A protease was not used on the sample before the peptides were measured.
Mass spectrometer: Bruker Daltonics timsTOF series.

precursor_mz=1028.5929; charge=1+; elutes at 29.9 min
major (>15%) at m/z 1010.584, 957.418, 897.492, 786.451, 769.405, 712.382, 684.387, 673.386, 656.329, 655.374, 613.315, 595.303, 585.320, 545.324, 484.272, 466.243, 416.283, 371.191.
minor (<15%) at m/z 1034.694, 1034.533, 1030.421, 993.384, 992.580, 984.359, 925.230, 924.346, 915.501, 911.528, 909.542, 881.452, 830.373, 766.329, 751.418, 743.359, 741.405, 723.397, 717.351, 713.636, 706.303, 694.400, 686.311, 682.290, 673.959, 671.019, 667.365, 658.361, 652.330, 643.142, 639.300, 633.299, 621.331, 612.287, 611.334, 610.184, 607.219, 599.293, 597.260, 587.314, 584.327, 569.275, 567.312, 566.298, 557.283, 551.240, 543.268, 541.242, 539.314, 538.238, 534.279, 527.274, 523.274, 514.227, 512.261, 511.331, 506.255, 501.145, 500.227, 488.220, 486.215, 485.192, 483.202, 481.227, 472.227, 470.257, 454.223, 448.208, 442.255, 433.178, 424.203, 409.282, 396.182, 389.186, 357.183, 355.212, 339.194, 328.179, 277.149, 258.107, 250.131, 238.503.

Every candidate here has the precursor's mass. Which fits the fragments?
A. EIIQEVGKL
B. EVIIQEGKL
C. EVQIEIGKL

Answer: A, EIIQEVGKL. b and y ions with a match: 8 for A, 3 for B and 6 for C.

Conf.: 0.98
Annotated peaks: 258.107 = QE internal | 371.191 = IQE internal | 416.283 = y4 | 470.257 = IQEV internal | 484.272 = b4 | 545.324 = y5 | 585.320 = a5 | 595.303 = b5-H2O | 613.315 = b5 | 655.374 = y6-H2O | 673.386 = y6 | 684.387 = a6 | 712.382 = b6 | 741.405 = a7 | 769.405 = b7 | 897.492 = b8 | 1010.584 = p-H2O